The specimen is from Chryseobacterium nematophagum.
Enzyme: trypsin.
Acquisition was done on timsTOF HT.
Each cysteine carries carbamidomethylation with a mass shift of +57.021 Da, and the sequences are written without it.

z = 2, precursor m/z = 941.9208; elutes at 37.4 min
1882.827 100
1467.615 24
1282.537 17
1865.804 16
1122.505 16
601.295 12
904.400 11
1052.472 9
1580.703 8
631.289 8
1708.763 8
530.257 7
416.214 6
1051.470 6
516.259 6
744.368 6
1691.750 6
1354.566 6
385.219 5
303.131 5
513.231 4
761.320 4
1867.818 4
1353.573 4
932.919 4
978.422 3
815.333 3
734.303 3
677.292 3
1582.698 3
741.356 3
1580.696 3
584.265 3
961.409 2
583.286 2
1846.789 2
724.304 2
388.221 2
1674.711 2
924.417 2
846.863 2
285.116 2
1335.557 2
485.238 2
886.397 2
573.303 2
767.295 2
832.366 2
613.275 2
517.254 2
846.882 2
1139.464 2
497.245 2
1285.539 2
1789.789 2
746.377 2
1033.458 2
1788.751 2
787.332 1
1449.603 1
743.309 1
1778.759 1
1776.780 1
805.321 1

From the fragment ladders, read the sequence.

A precursor at m/z 941.9208 with charge 2+ means a neutral mass of 1881.827 Da.

y series (read from the C-terminus; start 19.018, water plus a proton):
y 385.219: +366.201 = a stretch that the mass alone does not identify
y 516.259: +131.040 = M
y 631.289: +115.030 = D
y 744.368: +113.079 = L/I
y 904.400: +160.032 = C(+57.02)
y 1051.470: +147.070 = F
y 1122.505: +71.035 = A
y 1282.537: +160.032 = C(+57.02)
y 1353.573: +71.036 = A
y 1467.615: +114.042 = N
y 1580.703: +113.088 = L/I
y 1708.763: +128.060 = Q
MH+ exceeds the last y ion by 174.07, corresponding to possibly S + S

Series: b; read from: N-terminus; start: a proton (1.007):
b 303.131: +302.124 = a stretch that the mass alone does not identify
b 416.214: +113.083 = L/I
b 530.257: +114.043 = N
b 601.295: +71.038 = A
b 761.320: +160.025 = C(+57.02)
b 832.366: +71.046 = A
b 1139.464: +307.098 = a gap that fits C(+57.02) + F (order open)

Sequence with mass gaps: {174.07}QLNACAFCLDM{366.201}. Any L could be I.

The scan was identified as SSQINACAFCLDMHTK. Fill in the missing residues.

174.07: SS, 174.064 by calculation
366.201: HTK, 366.202 by calculation
Calculated mass 1881.817 Da; observed 1881.827 Da.

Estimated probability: 0.99
Explained peaks: 285.116 b3-18; 303.131 b3; 385.219 y3; 388.221 a4; 416.214 b4; 513.231 b5-17; 516.259 y4; 530.257 b5; 573.303 a6; 583.286 b6-18; 584.265 b6-17; 601.295 b6; 613.275 y5-18; 631.289 y5; 677.292 y11^2; 734.303 y12^2; 743.309 b7-18; 744.368 y6; 761.320 b7; 815.333 b8-17; 832.366 b8; 886.397 y7-18; 904.400 y7; 932.919 p-18^2; 961.409 b9-18; 1033.458 y8-18; 1051.470 y8; 1122.505 y9; 1139.464 b10; 1282.537 y10; 1335.557 y11-18; 1353.573 y11; 1354.566 y11 iso1; 1449.603 y12-18; 1467.615 y12; 1580.703 y13; 1691.750 y14-17; 1708.763 y14; 1778.759 y15-17; 1882.827 p